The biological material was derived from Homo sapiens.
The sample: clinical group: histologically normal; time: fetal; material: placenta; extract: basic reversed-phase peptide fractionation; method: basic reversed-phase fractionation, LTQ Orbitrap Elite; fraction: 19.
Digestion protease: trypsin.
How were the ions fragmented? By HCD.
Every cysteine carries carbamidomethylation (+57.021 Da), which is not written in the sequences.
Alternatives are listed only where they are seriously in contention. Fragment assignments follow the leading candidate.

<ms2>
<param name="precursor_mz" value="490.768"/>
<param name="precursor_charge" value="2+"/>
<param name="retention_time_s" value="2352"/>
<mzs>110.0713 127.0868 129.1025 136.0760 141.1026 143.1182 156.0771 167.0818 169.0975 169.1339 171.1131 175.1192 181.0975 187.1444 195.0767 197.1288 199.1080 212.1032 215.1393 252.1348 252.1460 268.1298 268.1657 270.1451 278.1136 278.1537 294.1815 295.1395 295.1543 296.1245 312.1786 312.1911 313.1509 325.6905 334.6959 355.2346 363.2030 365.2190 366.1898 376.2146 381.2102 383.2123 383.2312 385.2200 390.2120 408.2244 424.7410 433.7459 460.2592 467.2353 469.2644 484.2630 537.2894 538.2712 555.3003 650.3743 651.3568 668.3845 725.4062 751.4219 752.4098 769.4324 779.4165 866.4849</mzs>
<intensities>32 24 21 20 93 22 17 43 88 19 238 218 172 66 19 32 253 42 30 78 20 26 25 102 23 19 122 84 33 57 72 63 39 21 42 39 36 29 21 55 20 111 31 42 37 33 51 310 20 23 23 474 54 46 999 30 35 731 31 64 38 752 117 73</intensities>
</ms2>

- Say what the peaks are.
  y1 175.1192
y2 312.1786
y3 383.2123
y4 484.2630
y5 555.3003
y5^2 278.1537
y6 668.3845
y6^2 334.6959
y7 769.4324
y7^2 385.2200
y8 866.4849
y8^2 433.7459
b2 212.1032
b3 313.1509
y2-17 295.1543
y3-17 366.1898
y4-17 467.2353
y5-18 537.2894
y5-17 538.2712
y6-18 650.3743
y6-18^2 325.6905
y7-18 751.4219
y7-17 752.4098
y7-18^2 376.2146
y8-18^2 424.7410
b3-18 295.1395
b4-18 408.2244
internal PT-28 171.1131
internal PT-18 181.0975
internal TL-28 187.1444
internal TL-18 197.1288
internal PT 199.1080
internal TL 215.1393
internal PTL-18 294.1815
internal PTL 312.1911
internal PTLA 383.2312
Imm-H 110.0713

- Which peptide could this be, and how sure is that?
  * (carb)-APTLATAHR: 0.99

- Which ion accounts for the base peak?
  The signal at m/z 555.3003 is annotated y5: the last 5 residues (ATAHR), charge 1+.